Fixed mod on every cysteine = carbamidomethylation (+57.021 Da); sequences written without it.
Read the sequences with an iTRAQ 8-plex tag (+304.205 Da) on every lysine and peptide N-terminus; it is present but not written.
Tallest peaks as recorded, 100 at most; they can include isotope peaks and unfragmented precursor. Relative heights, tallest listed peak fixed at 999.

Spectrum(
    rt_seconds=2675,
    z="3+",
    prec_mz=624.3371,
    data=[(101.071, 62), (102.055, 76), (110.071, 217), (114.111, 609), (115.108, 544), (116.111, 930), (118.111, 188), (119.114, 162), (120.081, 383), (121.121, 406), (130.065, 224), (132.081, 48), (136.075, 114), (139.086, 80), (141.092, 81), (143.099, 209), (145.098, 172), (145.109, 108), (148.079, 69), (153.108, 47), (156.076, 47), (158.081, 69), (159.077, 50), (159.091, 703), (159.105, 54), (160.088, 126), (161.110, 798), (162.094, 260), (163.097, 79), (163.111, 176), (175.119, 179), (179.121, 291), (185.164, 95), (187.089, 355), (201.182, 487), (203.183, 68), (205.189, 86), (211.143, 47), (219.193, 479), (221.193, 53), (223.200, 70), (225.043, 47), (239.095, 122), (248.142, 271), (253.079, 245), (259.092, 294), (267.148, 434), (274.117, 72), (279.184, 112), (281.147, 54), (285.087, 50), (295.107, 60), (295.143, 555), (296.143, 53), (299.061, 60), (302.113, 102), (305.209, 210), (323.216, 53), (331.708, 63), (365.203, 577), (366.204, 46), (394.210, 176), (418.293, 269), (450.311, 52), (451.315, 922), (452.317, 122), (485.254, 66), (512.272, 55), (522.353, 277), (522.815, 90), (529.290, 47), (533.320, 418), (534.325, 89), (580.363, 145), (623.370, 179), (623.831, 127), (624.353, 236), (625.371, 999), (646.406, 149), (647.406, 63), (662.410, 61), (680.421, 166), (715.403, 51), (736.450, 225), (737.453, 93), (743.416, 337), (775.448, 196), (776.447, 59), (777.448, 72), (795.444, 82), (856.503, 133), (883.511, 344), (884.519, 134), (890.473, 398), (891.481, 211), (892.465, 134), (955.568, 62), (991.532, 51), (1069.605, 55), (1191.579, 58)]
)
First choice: IDLEDWDGTAK
Estimated confidence: very high
Mass error: -2.1 ppm; Explained intensity: 37%; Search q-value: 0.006; Protein: Fibrinogen C-terminal domain-containing protein (C7M84_003449, A0A423TN11); Location: 295-305; Order taken from the database: G8-T9
Identified fragments: immonium E at 102.055; reporter at 114.111; reporter at 115.108; reporter at 116.111; reporter at 118.111; reporter at 119.114; reporter at 121.121; immonium W at 159.091; cleaved tag at 305.209; y_4-H2O++ at 331.708; b_1 at 418.293; y_1 at 451.315; y_1 isotope at 452.317; y_2 at 522.353; b_2 at 533.320; b_2 isotope at 534.325; b_3 at 646.406; b_3 isotope at 647.406; y_4-H2O at 662.410; y_4 at 680.421; b_4 at 775.448; b_4 isotope at 776.447; y_5-H2O at 777.448; y_5 at 795.444; b_5 at 890.473; b_5 isotope at 891.481; b_7 at 1191.579

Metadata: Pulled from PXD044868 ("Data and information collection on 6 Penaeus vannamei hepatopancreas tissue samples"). Taxonomy: Penaeus vannamei. Conditions of this sample: material: hepatopancreas; treatment: white spot syndrome virus infection; time: 12 h post infection. Protease used: trypsin. The peptides were measured on Q Exactive HF.